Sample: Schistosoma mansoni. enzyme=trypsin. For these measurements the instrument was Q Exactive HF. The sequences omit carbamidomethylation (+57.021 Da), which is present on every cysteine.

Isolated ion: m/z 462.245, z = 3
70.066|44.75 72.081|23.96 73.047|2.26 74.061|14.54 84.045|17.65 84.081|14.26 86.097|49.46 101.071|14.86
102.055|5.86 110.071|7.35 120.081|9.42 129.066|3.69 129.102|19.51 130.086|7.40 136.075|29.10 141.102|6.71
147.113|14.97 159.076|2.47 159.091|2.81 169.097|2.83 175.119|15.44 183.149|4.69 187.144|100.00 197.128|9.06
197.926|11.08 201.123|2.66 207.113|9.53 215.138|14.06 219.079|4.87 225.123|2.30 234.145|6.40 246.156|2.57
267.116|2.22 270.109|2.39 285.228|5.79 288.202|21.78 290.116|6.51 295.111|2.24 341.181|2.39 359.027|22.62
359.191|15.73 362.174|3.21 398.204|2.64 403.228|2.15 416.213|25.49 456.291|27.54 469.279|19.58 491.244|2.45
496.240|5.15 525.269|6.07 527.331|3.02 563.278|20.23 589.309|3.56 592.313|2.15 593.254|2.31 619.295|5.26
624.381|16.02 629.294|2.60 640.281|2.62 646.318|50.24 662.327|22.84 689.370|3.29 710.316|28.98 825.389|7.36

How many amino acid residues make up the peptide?
Residues: 13.

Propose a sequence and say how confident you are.
AM[Oxidation]AITEQPAPIAR
Posterior probability: 99%

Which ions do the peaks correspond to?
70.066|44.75 [Imm-P] 72.081|23.96 [unknown] 73.047|2.26 [unknown] 74.061|14.54 [Imm-T] 84.045|17.65 [Imm-E-H2O] 84.081|14.26 [unknown] 86.097|49.46 [Imm-L/I] 101.071|14.86 [Imm-Q]
102.055|5.86 [Imm-E] 110.071|7.35 [unknown] 120.081|9.42 [unknown] 129.066|3.69 [unknown] 129.102|19.51 [unknown] 130.086|7.40 [unknown] 136.075|29.10 [unknown] 141.102|6.71 [unknown]
147.113|14.97 [unknown] 159.076|2.47 [unknown] 159.091|2.81 [unknown] 169.097|2.83 [unknown] 175.119|15.44 [y_1] 183.149|4.69 [unknown] 187.144|100.00 [unknown] 197.128|9.06 [unknown]
197.926|11.08 [unknown] 201.123|2.66 [unknown] 207.113|9.53 [unknown] 215.138|14.06 [unknown] 219.079|4.87 [b_2] 225.123|2.30 [unknown] 234.145|6.40 [unknown] 246.156|2.57 [y_2]
267.116|2.22 [unknown] 270.109|2.39 [unknown] 285.228|5.79 [unknown] 288.202|21.78 [unknown] 290.116|6.51 [b_3] 295.111|2.24 [unknown] 341.181|2.39 [unknown] 359.027|22.62 [unknown]
359.191|15.73 [unknown] 362.174|3.21 [unknown] 398.204|2.64 [unknown] 403.228|2.15 [unknown] 416.213|25.49 [unknown] 456.291|27.54 [y_4] 469.279|19.58 [unknown] 491.244|2.45 [unknown]
496.240|5.15 [unknown] 525.269|6.07 [unknown] 527.331|3.02 [y_5] 563.278|20.23 [unknown] 589.309|3.56 [unknown] 592.313|2.15 [unknown] 593.254|2.31 [unknown] 619.295|5.26 [unknown]
624.381|16.02 [y_6] 629.294|2.60 [unknown] 640.281|2.62 [unknown] 646.318|50.24 [unknown] 662.327|22.84 [unknown] 689.370|3.29 [unknown] 710.316|28.98 [unknown] 825.389|7.36 [unknown]

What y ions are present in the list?
y1, y2, y4, y5 and y6.

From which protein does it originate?
Spectrin beta chain (A0A3Q0KNV9), residues 1300 to 1312.